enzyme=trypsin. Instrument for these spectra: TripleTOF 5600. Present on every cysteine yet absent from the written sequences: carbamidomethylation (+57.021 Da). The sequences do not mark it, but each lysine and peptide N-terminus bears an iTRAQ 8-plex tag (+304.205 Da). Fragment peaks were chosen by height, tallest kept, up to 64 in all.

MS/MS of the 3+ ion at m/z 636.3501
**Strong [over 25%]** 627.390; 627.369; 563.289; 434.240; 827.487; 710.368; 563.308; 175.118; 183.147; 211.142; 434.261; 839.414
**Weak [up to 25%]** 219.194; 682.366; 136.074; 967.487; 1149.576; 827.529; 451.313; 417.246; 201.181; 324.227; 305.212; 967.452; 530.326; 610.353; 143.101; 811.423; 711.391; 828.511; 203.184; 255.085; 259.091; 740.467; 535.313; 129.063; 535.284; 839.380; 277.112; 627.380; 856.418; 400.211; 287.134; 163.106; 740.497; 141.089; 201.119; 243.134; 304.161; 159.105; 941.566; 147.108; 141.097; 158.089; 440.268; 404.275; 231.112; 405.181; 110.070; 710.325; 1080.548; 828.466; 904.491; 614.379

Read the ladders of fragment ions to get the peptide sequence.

Given a precursor m/z of 636.3501 and a charge of 3+, the neutral mass equals 1906.028 Da.

y ions read from the C-terminal end; the starting point is water plus a proton (19.018):
y1 175.118: +156.100 = R
y2 304.161: +129.043 = E
y3 417.246: +113.085 = L/I
y4 530.326: +113.080 = L/I
y5 627.380: +97.054 = P
y6 740.467: +113.087 = L/I
y7 827.487: +87.020 = S
Last y -> MH+ (whole peptide): 1079.55 = an unassigned stretch

For the b series, read from the N-terminus and start from a proton (1.007):
b1 434.261: +433.254 = E with the terminal +304.21
b2 563.289: +129.028 = E
b3 710.368: +147.079 = F
b4 839.414: +129.046 = E
b6 1080.548: +241.134 = possibly L/I + Q (order not shown)

What the steps support is EEFE[241.134]SLPLLER; they leave the rest open. L stands for leucine or isoleucine, which have the same mass.

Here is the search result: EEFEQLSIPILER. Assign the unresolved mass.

QL accounts for the 241.134 gap (calc. 241.143).
Peptide mass: 1906.035 Da (calculated).

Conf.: very strong
Labelled peaks: 158.089 = y1-NH3, 175.118 = y1, 287.134 = y2-NH3, 304.161 = y2, 305.212 = intact tag, 324.227 = int(IPI), 417.246 = y3, 434.261 = b1, 530.326 = y4, 535.313 = a2, 563.289 = b2, 610.353 = y5-NH3, 627.380 = y5, 682.366 = a3, 710.368 = b3, 740.467 = y6, 827.487 = y7, 839.414 = b4, 967.452 = b5, 1080.548 = b6, 1149.576 = b7-H2O